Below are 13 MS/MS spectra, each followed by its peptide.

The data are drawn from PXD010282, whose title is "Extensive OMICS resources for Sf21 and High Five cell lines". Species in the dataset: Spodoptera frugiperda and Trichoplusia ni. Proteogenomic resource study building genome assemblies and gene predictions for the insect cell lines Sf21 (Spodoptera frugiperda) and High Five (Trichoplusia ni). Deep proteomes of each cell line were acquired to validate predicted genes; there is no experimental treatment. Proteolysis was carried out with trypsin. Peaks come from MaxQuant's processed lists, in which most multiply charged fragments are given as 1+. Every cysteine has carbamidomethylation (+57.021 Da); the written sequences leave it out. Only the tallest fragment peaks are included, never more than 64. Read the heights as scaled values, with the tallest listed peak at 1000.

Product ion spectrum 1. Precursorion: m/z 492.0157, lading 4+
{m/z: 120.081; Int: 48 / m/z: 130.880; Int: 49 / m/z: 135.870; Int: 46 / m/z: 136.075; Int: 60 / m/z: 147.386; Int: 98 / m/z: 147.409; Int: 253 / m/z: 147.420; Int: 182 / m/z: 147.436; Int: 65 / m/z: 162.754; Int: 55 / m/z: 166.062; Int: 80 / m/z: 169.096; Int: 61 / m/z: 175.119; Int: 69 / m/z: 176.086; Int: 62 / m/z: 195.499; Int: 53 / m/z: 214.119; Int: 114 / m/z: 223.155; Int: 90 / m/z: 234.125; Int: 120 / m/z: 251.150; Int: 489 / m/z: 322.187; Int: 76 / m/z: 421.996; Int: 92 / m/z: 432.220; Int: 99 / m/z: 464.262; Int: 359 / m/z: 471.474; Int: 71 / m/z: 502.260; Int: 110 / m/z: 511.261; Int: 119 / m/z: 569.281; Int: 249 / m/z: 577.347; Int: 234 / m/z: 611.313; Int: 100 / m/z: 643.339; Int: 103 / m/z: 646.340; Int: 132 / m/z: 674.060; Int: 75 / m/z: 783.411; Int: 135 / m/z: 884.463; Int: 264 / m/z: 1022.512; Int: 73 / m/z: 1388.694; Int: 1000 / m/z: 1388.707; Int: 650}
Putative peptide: LHAAALPAAQHTTIHEAGR (99%)
Mass error: -0.2 ppm
Fragment ions: y1 (175.119), y4 (432.220), y5 (569.281), y7 (783.411), y8 (884.463), y9 2+ (511.261), y13 (1388.707), b2 (251.150), b3 (322.187), b5 (464.262), b6 (577.347), y9-H2O 2+ (502.260), a2 (223.155), int PA (169.096), int AAA (214.119)

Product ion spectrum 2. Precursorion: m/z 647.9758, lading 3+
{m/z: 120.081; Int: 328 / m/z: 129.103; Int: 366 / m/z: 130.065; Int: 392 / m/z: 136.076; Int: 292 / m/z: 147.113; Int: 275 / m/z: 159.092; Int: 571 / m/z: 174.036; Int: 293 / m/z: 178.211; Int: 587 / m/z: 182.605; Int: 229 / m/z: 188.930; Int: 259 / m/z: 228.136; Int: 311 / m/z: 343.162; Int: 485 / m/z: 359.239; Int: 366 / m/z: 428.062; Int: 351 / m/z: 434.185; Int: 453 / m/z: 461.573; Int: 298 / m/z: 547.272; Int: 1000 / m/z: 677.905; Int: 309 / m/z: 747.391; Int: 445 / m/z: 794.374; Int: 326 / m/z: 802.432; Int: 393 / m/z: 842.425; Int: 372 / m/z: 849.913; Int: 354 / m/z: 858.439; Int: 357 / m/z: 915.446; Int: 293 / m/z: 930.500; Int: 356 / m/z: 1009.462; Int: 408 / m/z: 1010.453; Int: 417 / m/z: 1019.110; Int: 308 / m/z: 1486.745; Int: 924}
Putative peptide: [-17.0265]-QFPPGHYAQWSILDDGK (90%)
Mass error: -0.1 ppm
Fragment ions: y1 (147.113), y4 (434.185), y5 (547.272), y7 (747.391), y15 2+ (842.425), b9 (1009.462), y1-H2O (129.103), y8-H2O (915.446), immonium F (120.081), immonium Y (136.076), immonium W (159.092)

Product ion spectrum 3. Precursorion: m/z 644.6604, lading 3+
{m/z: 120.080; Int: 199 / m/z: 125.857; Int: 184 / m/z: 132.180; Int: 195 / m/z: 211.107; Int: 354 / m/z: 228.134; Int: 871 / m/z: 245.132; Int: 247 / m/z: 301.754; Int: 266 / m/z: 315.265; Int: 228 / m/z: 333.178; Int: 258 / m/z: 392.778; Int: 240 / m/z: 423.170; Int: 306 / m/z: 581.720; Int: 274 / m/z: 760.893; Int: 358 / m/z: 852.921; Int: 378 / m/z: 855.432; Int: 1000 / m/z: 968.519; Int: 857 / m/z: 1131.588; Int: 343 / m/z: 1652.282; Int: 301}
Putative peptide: VQNAM[+15.9949]QLYIHSQAVADK (90%)
Mass error: +1.2 ppm
Fragment ions: y3 (333.178), y8 (855.432), y9 (968.519), y10 (1131.588), y15 2+ (852.921), b2 (228.134), b2-NH3 (211.107)

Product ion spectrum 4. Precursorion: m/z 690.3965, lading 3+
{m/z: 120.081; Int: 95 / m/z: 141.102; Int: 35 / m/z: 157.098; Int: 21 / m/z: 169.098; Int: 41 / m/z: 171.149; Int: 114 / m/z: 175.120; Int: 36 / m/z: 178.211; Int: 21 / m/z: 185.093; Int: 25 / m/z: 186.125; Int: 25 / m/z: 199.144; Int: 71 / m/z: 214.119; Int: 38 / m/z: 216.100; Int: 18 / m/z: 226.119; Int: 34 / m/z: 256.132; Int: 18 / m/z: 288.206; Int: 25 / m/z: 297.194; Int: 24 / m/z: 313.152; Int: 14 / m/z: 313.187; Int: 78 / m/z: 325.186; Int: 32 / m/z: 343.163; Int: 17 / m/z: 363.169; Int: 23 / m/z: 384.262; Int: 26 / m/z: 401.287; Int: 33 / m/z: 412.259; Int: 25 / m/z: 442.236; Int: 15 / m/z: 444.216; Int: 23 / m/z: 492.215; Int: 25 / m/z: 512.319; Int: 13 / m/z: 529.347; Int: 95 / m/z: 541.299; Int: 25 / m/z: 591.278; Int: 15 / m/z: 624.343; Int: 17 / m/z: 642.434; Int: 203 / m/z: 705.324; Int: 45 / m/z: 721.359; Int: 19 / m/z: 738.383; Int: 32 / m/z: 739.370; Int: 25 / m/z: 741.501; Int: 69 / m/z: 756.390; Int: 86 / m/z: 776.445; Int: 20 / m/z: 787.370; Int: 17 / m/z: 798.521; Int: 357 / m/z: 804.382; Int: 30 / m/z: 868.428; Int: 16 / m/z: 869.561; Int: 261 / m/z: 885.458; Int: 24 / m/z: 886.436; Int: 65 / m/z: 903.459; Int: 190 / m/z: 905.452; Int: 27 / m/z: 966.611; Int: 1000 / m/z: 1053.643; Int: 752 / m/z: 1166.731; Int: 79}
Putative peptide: VVNVETNFISPAGVLQLLR (99%)
Mass error: -0.2 ppm
Fragment ions: y1 (175.120), y2 (288.206), y3 (401.287), y4 (529.347), y5 (642.434), y6 (741.501), y7 (798.521), y8 (869.561), y9 (966.611), y10 (1053.643), y11 (1166.731), b2 (199.144), b3 (313.187), b4 (412.259), b5 (541.299), b7 (756.390), b8 (903.459), y3-NH3 (384.262), y4-NH3 (512.319), b6-H2O (624.343), b7-H2O (738.383), b7-NH3 (739.370), b8-H2O (885.458), b8-NH3 (886.436), a2 (171.149), int PA-CO (141.102), int GV (157.098), int PA (169.098), int SP (185.093), int VN-CO (186.125), int VN (214.119), int TN (216.100), int PAG (226.119), int SPA (256.132), int SPAG (313.152), int PAGV (325.186), int NVE (343.163), int TNF (363.169), immonium F (120.081)

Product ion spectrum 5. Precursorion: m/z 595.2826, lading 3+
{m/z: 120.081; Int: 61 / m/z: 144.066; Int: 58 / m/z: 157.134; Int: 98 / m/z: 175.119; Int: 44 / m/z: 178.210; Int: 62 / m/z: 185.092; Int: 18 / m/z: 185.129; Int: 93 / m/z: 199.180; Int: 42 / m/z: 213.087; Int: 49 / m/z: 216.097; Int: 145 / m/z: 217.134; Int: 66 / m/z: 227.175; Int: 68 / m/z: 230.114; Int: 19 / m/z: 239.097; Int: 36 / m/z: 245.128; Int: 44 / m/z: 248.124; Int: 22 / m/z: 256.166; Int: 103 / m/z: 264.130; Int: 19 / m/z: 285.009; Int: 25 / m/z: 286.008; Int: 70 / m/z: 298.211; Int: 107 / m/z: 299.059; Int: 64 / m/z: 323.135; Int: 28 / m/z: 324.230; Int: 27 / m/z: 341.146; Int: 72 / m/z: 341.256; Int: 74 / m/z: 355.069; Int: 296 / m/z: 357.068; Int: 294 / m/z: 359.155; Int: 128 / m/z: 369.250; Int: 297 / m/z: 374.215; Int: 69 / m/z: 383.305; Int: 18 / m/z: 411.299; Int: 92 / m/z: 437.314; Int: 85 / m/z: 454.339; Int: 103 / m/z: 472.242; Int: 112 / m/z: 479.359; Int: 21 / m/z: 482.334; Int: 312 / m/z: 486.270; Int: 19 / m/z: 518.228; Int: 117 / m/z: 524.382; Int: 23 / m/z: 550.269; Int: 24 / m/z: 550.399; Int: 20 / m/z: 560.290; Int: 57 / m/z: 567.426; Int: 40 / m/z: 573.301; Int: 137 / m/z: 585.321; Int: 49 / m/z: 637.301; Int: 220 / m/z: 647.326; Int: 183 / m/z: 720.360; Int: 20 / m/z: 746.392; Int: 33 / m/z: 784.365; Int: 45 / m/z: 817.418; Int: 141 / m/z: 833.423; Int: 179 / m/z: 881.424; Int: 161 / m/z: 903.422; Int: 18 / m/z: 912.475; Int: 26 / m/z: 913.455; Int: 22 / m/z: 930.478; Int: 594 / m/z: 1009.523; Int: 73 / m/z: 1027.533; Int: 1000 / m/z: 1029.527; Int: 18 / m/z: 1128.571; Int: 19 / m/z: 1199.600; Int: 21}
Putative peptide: AINSPFSADPFSVEM[+15.9949]R (90%)
Mass error: +0.7 ppm
Fragment ions: y1 (175.119), y4 (550.269), y5 (637.301), y6 (784.365), y7 (881.424), b2 (185.129), b9 (903.422), y4-CH4SO (486.270), y5-CH4SO (573.301), y7-CH4SO (817.418), a2 (157.134), immonium F (120.081)

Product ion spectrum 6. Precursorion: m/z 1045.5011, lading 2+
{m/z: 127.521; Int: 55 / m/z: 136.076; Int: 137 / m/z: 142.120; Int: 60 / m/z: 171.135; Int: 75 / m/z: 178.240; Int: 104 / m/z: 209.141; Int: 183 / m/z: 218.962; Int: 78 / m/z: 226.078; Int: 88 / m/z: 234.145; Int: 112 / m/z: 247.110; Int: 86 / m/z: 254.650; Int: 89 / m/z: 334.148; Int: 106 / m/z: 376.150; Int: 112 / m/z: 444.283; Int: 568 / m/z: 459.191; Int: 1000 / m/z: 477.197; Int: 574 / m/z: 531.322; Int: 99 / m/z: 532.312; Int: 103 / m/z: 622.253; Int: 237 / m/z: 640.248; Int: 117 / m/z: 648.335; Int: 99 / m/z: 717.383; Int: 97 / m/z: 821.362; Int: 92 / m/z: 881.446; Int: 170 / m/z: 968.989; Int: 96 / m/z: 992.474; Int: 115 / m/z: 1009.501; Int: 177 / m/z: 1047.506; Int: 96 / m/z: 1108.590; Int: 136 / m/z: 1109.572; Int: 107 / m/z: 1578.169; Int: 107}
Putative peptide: [-17.0265]-QTYTYETLVQYADSPLSK (90%)
Mass error: -0.7 ppm
Fragment ions: y2 (234.145), y4 (444.283), y5 (531.322), y7 (717.383), b3 (376.150), b4 (477.197), b4-H2O (459.191), b5-H2O (622.253), immonium Y (136.076)

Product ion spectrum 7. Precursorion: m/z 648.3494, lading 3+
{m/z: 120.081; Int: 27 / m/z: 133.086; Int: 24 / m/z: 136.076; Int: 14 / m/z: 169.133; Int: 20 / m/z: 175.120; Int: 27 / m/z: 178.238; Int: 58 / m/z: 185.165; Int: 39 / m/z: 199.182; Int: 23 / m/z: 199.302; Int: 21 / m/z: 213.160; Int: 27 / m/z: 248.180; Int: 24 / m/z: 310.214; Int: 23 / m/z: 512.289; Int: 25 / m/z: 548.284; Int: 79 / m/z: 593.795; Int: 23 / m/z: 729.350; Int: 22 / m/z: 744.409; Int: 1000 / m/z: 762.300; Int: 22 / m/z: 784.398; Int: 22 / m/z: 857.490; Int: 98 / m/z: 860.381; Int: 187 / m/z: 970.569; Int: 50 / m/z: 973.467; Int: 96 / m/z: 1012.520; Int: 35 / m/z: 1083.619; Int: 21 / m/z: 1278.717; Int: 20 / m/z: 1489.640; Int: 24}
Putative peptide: IVMCAPGMLLLPVIMER (99%)
Mass error: -0.6 ppm
Fragment ions: y1 (175.120), y4 (548.284), y6 (744.409), y7 (857.490), y8 (970.569), b2 (213.160), b7 (729.350), b8 (860.381), b9 (973.467), a2 (185.165), int LPV (310.214), int PGMLL (512.289)

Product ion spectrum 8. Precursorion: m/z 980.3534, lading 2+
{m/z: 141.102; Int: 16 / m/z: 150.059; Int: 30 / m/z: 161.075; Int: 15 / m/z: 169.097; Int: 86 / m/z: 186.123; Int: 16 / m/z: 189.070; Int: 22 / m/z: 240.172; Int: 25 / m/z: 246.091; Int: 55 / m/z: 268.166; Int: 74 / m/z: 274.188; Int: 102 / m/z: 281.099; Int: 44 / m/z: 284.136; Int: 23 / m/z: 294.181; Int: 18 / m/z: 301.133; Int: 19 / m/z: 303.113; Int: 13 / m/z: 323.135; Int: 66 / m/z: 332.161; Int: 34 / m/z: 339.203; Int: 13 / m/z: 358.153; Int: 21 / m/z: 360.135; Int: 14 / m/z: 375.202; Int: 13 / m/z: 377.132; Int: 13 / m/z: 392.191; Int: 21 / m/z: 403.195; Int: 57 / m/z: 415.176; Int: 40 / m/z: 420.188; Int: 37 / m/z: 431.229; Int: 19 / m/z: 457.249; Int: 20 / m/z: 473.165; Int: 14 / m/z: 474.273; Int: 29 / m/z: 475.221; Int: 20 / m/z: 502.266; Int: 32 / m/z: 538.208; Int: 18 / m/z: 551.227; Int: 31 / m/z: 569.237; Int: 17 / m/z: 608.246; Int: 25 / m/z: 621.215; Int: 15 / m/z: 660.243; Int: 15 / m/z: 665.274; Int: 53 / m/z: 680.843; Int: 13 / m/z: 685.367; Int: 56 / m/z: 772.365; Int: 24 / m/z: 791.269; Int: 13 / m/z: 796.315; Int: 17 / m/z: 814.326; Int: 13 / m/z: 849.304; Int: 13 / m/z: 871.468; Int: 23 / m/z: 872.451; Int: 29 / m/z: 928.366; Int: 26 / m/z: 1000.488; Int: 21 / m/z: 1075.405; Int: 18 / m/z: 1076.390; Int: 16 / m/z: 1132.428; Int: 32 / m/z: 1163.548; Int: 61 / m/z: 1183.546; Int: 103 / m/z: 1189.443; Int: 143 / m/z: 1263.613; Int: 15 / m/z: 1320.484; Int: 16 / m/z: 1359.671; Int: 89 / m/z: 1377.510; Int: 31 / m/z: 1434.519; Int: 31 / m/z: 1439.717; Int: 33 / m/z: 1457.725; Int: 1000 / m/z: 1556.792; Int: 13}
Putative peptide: EPNPMGGMGGM[+15.9949]GGMGGMGGMM (99%)
Mass error: -1.2 ppm
Fragment ions: y1 (150.059), y2 (281.099), b5 (569.237), b8 (814.326), b10 (928.366), b11 (1075.405), b12 (1132.428), b13 (1189.443), b14 (1320.484), b15 (1377.510), b16 (1434.519), y4-H2O (377.132), b3-H2O (323.135), b4-H2O (420.188), b5-H2O (551.227), b6-H2O (608.246), b7-H2O (665.274), b8-H2O (796.315), int MGG (246.091), int GGMG (303.113)

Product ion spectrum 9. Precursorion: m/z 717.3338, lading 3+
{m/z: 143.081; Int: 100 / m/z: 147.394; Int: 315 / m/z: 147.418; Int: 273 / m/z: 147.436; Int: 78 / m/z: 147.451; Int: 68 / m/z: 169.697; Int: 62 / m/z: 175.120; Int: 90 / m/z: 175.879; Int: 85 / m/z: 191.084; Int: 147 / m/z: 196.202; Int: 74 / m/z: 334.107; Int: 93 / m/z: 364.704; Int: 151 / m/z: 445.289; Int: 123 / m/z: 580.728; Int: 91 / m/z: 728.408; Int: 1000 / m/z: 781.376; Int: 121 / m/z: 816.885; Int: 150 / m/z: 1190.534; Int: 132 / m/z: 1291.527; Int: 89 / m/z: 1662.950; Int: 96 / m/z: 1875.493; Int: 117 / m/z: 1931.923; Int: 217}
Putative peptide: SMDALAAGDKDESMPADAAKR (90%)
Mass error: +0.7 ppm
Fragment ions: y1 (175.120), y4 (445.289), y7 (728.408), y7 2+ (364.704), y11 (1190.534), y15 2+ (781.376), y16 2+ (816.885), y19 (1931.923), b3 (334.107), b13 (1291.527), a2 (191.084), int AA (143.081)

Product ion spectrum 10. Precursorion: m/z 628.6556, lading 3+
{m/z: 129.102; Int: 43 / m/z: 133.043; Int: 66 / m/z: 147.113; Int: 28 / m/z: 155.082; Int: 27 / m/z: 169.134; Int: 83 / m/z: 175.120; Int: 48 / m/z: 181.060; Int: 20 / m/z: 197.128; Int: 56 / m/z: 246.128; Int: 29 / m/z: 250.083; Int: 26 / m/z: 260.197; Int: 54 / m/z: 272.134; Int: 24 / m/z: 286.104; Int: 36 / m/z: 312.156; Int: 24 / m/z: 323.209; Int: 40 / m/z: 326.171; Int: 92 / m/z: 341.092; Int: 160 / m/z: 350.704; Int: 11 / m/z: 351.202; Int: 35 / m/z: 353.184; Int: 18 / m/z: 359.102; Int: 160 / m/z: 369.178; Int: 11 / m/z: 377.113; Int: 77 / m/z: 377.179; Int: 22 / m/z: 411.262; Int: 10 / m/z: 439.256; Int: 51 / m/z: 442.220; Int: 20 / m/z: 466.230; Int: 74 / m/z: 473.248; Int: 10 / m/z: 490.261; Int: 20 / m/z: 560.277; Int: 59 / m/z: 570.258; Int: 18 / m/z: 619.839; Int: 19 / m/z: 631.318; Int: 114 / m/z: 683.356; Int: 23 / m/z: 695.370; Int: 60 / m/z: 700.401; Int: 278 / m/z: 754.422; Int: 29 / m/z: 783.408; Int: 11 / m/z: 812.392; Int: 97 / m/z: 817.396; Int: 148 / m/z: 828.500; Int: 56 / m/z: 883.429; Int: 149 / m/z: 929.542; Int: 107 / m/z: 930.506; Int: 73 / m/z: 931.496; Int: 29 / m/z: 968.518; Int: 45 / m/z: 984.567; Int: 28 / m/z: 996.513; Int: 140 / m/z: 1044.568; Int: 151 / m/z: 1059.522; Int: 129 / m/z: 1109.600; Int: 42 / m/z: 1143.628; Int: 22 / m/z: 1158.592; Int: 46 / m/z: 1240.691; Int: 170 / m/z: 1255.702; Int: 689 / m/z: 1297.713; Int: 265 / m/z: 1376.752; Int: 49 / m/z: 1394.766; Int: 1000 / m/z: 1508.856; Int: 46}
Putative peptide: ESCLPGPVDTKPIISDR (99%)
Mass error: -0.5 ppm
Fragment ions: y1 (175.120), y3 (377.179), y4 (490.261), y6 (700.401), y6 2+ (350.704), y7 (828.500), y8 (929.542), y9 (1044.568), y10 (1143.628), y11 (1240.691), y12 (1297.713), y13 (1394.766), y14 2+ (754.422), b3 (377.113), y2-H2O (272.134), y13-H2O (1376.752), b3-H2O (359.102), int PG (155.082), int PV-CO (169.134), int PV (197.128), int PVD (312.156), int PGPV (351.202), int GPVD (369.178), int PIIS (411.262), int PGPVD (466.230), immonium C(cam) (133.043)

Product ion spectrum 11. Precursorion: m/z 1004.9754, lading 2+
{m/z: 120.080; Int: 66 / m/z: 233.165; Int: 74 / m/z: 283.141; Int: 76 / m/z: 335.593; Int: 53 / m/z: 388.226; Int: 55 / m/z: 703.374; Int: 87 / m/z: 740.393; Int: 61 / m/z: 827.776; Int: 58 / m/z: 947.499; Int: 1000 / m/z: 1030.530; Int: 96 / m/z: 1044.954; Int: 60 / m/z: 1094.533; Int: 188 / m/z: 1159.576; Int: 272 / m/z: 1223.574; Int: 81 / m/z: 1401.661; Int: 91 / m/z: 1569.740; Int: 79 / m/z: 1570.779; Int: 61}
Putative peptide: FLDPANQEM[+15.9949]PFSVENVR (90%)
Mass error: +0.1 ppm
Fragment ions: y3 (388.226), y6 (703.374), y8 (947.499), y9 (1094.533), y10 (1223.574), y9-CH4SO (1030.530), y10-CH4SO (1159.576), a2 (233.165), int PAN (283.141), immonium F (120.080)

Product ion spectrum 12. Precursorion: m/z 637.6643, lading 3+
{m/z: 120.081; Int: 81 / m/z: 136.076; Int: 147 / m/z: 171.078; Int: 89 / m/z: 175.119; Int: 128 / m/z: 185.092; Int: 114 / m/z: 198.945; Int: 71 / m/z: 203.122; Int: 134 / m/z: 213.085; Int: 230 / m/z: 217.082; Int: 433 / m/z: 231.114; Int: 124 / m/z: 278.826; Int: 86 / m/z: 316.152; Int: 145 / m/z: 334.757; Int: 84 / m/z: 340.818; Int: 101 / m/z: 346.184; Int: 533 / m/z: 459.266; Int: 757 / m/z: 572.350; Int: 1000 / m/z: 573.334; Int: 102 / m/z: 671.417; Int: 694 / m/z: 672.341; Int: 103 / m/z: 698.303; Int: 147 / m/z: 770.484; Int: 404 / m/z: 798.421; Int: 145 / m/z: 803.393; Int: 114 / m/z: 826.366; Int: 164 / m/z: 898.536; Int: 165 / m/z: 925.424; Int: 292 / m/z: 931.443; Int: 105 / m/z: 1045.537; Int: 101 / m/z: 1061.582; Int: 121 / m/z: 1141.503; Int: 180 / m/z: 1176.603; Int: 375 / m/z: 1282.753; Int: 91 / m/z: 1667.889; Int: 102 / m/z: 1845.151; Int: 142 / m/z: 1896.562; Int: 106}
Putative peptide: TDVPGGEEVEQVVLIGNR (99%)
Mass error: -1.8 ppm
Fragment ions: y1 (175.119), y3 (346.184), y4 (459.266), y5 (572.350), y6 (671.417), y7 (770.484), y8 (898.536), y15 2+ (798.421), b2 (217.082), b3 (316.152), b11 (1141.503)

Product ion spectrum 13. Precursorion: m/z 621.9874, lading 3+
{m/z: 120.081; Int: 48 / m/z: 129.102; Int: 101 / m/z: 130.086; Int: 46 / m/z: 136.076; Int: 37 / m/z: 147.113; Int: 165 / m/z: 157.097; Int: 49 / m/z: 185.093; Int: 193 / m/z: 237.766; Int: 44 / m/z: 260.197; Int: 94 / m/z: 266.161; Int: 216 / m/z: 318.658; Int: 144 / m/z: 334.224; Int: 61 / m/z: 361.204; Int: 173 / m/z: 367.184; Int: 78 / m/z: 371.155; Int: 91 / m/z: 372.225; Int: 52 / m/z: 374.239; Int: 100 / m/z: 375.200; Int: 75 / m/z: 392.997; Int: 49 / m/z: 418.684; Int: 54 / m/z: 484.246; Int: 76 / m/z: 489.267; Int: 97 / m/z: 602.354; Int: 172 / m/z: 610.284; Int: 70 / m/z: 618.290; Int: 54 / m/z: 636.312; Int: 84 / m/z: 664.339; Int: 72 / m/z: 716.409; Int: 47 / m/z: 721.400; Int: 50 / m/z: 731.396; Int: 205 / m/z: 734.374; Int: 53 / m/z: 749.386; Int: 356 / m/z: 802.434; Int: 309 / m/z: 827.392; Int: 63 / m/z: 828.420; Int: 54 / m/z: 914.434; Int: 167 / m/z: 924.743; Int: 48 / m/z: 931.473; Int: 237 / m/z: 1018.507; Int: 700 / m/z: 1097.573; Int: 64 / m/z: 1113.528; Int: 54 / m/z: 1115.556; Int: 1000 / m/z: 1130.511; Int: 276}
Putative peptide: HKPSADLPSEAELDNIK (99%)
Mass error: +1.6 ppm
Fragment ions: y1 (147.113), y2 (260.197), y3 (374.239), y4 (489.267), y5 (602.354), y6 (731.396), y7 (802.434), y8 (931.473), y9 (1018.507), y10 (1115.556), b2 (266.161), b6 (636.312), b6 2+ (318.658), b7 (749.386), b7 2+ (375.200), y1-H2O (129.102), y1-NH3 (130.086), a7 (721.400), int PS-CO (157.097), int PS (185.093), int PSAD (371.155)